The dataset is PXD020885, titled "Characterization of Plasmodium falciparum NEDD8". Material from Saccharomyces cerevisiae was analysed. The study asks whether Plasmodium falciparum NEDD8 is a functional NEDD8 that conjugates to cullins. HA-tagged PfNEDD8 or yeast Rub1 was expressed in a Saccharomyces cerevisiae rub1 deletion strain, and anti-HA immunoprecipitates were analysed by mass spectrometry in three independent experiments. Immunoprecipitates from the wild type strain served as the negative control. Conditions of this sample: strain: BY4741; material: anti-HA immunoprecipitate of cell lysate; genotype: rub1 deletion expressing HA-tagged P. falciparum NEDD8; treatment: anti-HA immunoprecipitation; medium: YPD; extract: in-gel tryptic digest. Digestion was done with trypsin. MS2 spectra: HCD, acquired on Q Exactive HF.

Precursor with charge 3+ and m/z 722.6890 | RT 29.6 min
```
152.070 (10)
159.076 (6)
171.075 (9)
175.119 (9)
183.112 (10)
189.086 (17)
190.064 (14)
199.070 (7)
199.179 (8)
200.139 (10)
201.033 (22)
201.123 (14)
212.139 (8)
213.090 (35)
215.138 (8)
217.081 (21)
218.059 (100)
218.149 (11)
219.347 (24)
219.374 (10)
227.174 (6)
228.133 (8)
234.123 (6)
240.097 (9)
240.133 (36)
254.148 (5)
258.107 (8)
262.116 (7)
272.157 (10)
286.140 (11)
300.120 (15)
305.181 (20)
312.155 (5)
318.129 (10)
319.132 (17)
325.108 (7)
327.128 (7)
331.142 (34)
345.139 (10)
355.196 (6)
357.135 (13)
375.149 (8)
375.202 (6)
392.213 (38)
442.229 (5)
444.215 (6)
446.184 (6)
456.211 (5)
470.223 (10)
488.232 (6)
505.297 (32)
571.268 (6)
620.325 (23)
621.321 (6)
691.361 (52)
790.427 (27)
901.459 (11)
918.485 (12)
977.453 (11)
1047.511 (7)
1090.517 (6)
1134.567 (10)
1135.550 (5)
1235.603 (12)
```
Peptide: GC(+57.02)IISETGITSEQVADISSAK (prob. 0.99)
Modifications: carbamidomethylation on C2
Elemental formula: C89H152N24O36S
Theoretical neutral mass: 2165.0522 Da
Order not fixed by the main ion series: G1-C2, I4-I9, S11-E12, A20-K21
Fragment assignments:
  159.08 internal TG
  171.08 internal TS-H2O
  189.09 internal TS
  190.06 a2
  199.07 internal SE-H2O
  199.18 internal II-CO
  200.14 y2-H2O
  201.12 y2-NH3
  215.14 internal IT
  217.08 internal SE
  218.06 b2
  218.15 y2
  227.17 internal II
  228.13 internal QV
  240.10 internal EQ-H2O
  258.11 internal EQ
  286.14 internal VAD
  300.12 internal SET-H2O
  305.18 y3
  318.13 internal SET
  327.13 internal SEQ-H2O
  331.14 b3
  345.14 internal SEQ
  375.15 internal SETG
  392.21 y4
  446.18 internal TSEQ
  505.30 y5
  620.33 y6
  691.36 y7
  790.43 y8
  901.46 y9-NH3
  918.49 y9
  1134.57 y11
  1235.60 y12